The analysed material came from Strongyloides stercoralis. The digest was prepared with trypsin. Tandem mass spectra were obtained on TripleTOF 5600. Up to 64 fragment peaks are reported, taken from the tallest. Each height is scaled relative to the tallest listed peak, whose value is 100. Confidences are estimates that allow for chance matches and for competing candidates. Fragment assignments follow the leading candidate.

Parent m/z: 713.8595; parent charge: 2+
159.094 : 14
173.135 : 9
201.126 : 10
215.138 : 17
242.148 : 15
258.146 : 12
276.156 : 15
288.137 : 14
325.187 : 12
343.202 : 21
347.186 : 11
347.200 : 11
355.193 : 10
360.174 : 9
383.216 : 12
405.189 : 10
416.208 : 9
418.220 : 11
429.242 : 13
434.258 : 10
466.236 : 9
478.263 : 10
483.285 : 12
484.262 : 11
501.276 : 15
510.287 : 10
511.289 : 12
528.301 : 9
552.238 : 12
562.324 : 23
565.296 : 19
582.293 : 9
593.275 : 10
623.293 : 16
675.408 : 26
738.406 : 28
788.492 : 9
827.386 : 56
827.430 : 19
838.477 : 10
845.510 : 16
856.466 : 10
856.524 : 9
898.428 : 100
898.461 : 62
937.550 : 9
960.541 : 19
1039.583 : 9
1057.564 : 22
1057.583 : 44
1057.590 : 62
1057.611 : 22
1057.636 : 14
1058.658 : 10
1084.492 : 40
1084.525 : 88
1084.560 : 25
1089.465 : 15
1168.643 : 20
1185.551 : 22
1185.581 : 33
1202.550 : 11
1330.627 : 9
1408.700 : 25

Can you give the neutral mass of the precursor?
Taking the proton mass 1.00728 off the m/z and then multiplying by 2 gives 1425.704 Da.

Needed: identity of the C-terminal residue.
Lysine, K.

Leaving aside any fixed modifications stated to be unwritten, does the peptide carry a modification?
None to report.

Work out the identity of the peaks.
276.16 = y2; 347.19 = y3; 565.30 = y5; 827.39 = y7; 898.43 = y8; 1084.53 = y9; 1185.55 = y10; 593.28 = y10++; 242.15 = b3; 343.20 = b4; 258.15 = y2-H2O; 405.19 = y7-H2O++; 325.19 = b4-H2O; 582.29 = b6-H2O; 159.09 = immonium W

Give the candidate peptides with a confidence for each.
AGLTWADFFAAEK - confident, 99%

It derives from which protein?
glutathione transferase (A0AAF5DF82), residues 1082 to 1094 (not unique: other genes encoding it, 3).

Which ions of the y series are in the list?
y2, y3, y5, y7, y8, y9 and y10.

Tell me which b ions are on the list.
b3 and b4.